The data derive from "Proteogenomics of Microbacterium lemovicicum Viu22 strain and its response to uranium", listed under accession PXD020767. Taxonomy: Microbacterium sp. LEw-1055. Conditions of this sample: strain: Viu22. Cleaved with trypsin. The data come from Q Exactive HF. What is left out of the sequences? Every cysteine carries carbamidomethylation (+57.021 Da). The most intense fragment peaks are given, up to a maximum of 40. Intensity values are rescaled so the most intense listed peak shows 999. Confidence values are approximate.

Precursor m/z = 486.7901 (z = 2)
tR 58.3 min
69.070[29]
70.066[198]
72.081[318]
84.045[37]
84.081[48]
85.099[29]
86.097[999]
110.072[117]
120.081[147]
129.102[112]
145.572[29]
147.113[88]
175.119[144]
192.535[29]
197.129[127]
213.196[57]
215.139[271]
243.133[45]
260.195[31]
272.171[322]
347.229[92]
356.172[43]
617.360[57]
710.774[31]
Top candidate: ELIGNVSLK - 75%; ELIGNVSIK - 20%
The sequence fits with Ile and with Leu.
Precursor neutral mass: 971.566 Da
Fragment matches (first sequence): 147.113 (y1), 260.195 (y2), 347.229 (y3), 617.360 (y6), 243.133 (b2), 129.102 (y1-H2O), 215.139 (a2), 72.081 (imm V), 84.045 (imm E-H2O), 84.081 (imm K-NH3), 86.097 (imm L/I)